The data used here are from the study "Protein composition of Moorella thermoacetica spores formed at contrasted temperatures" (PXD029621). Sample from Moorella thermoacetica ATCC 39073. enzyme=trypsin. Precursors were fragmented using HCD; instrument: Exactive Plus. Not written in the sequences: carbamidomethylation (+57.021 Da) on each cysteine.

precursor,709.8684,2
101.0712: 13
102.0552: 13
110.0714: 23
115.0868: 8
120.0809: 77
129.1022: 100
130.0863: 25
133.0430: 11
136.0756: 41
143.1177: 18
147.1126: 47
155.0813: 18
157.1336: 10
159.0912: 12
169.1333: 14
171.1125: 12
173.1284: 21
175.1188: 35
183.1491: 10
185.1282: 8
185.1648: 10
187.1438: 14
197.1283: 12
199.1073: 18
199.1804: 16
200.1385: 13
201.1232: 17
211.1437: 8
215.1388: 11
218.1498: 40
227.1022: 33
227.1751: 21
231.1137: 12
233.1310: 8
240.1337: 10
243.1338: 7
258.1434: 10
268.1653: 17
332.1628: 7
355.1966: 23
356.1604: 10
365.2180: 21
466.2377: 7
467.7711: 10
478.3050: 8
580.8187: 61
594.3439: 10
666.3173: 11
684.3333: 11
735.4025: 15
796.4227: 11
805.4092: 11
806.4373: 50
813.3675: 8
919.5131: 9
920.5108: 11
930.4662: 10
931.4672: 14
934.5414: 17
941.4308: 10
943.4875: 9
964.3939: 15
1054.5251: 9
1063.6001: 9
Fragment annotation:
147.1126	y1+
218.1498	y2+
365.2180	y3+
478.3050	y4+
735.4025	y6+
806.4373	y7+
934.5414	y8+
467.7711	y8++
580.8187	y10++
356.1604	b3+
684.3333	b6+
941.4308	b8+
1054.5251	b9+
129.1022	y1-H2O+
130.0863	y1-NH3+
200.1385	y2-H2O+
201.1232	y2-NH3+
666.3173	b6-H2O+
231.1137	a2+
355.1966	internal-PEK
101.0712	immonium Q
102.0552	immonium E
120.0809	immonium F
Possible peptides: {"[Gln->pyro-Glu]-QFPEKAEQLFAK": "very high, 99%"}
PTMs: cyclisation to pyroglutamate on the N-terminus
Mass error: -1.4 ppm
Bond coverage: 9 of 11
Species: Moorella thermoacetica
Order taken from the database: Q1-F2, E7-Q8